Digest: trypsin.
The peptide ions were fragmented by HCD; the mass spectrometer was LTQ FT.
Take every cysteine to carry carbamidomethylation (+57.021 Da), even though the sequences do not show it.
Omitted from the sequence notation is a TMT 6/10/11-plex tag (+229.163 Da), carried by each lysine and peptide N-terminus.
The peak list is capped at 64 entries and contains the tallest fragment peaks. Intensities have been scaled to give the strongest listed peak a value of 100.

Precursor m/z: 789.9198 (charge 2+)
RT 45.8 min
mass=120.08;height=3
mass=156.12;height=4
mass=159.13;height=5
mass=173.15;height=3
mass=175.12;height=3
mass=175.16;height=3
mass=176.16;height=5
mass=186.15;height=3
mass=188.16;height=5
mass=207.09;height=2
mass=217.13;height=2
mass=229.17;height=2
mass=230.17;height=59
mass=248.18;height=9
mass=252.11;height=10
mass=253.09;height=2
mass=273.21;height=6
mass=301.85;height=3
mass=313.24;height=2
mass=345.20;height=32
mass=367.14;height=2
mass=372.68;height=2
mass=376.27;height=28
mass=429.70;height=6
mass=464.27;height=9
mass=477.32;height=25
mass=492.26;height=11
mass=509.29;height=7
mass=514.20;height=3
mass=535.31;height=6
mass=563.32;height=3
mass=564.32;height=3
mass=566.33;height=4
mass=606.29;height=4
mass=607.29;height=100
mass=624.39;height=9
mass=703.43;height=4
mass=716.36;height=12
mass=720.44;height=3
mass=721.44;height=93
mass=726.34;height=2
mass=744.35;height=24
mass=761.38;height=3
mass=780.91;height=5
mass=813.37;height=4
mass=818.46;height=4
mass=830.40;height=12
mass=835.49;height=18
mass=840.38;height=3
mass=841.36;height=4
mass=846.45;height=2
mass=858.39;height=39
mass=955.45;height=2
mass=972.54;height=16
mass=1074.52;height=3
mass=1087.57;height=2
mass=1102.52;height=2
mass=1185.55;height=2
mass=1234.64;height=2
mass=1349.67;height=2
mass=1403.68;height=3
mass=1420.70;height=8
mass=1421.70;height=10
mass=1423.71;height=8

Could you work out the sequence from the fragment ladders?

With m/z 789.9198 and charge 2+, the precursor has a neutral mass of 1577.825 Da.

We read the y series from the C-terminus, starting from water plus a proton (19.018):
y1 376.27: +357.25 = K(+229.16)
y2 477.32: +101.05 = T
y3 624.39: +147.07 = F
y4 721.44: +97.05 = P
y5 835.49: +114.05 = N
y6 972.54: +137.05 = H
y7 1087.57: +115.03 = possibly D
y8 1234.64: +147.07 = F
How far from the last y ion to MH+? 344.19 = D with the terminal +229.16

b series (read from the N-terminus; start 1.007, a proton):
b1 345.20: +344.19 = D with the terminal +229.16
b2 492.26: +147.06 = F
b3 607.29: +115.03 = possibly D
b4 744.35: +137.06 = H
b5 858.39: +114.04 = N
b6 955.45: +97.06 = P
b7 1102.52: +147.07 = F
What is left from the last b ion to MH+ less water: 458.30 = a gap that could be K(+229.16) + T

Combined: DF[115.03]HNPFTK. These steps give only the mass of each gap.

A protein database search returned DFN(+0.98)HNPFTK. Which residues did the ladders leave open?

115.03 Da is N(+0.98), whose residues add up to 115.027.
Total: 1577.824 Da calculated, 1577.825 Da from the precursor.

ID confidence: 99%
Peak labels:
y1	376.27
y2	477.32
y3	624.39
y4	721.44
y5	835.49
y6	972.54
y7	1087.57
y8	1234.64
b1	345.20
b2	492.26
b3	607.29
b4	744.35
b4^2	372.68
b5	858.39
b5^2	429.70
b6	955.45
b7	1102.52
y4-H2O	703.43
y5-NH3	818.46
b4-H2O	726.34
b5-H2O	840.38
b5-NH3	841.36
b8-H2O	1185.55
a2	464.27
a4	716.36
a5	830.40
a7	1074.52
p-H2O^2	780.91
internal-HN	252.11
internal-N(+0.98)H	253.09
internal-N(+0.98)HN	367.14
internal-FN(+0.98)HN	514.20
imm. F	120.08
cleaved tag	230.17